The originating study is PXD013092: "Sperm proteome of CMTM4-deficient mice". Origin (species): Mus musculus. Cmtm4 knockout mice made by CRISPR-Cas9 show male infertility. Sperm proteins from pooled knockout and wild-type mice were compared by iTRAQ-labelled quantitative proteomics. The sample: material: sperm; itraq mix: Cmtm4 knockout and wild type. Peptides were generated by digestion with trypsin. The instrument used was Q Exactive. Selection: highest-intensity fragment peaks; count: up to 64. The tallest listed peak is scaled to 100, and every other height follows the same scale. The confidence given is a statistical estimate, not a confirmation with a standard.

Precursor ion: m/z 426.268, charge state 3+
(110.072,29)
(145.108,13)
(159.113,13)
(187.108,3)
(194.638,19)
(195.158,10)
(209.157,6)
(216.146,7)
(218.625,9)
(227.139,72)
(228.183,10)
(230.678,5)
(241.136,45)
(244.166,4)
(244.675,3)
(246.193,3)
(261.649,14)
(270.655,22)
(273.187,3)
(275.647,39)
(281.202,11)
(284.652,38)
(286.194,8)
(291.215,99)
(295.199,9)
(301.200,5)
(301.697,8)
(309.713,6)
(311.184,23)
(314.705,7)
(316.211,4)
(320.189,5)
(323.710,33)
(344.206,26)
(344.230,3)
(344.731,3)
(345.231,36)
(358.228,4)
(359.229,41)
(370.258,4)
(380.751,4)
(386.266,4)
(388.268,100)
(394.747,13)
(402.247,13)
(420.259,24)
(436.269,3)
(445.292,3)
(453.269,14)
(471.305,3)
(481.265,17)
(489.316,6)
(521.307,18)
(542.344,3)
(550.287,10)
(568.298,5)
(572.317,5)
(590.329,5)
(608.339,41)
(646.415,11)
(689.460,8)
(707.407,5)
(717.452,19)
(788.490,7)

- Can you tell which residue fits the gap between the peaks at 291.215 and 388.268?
  The separation is 97.053, consistent with proline (P) at residue mass 97.053.

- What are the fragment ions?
  y1 +K[iTRAQ4plex] 291.215
y2 +P 388.268
y2^2+ 194.638
y3 +T 489.316
b1^2+ +[iTRAQ4plex]-K[iTRAQ4plex] 209.157
b2^2+ +A 244.675
b3^2+ +T 295.199
b4 +G 646.415
b4^2+ 323.710
b5 +A 717.452
b5^2+ 359.229
b6 +A 788.490
b6^2+ 394.747
y2-H2O 370.258
y3-H2O 471.305
y4-H2O 542.344
b3-H2O^2+ 286.194
b4-H2O^2+ 314.705
b7-H2O^2+ 436.269
a5 689.460
intact tag 145.108

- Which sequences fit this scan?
  [iTRAQ4plex]-K[iTRAQ4plex]ATGAATPK[iTRAQ4plex]
How sure: almost certain
Could also be: none in contention

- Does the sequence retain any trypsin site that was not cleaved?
  1 found, after K1.

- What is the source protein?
  Histone H1.2 (H1-2, P15864), residues 140 to 148 (not unique: other genes encoding it, 1).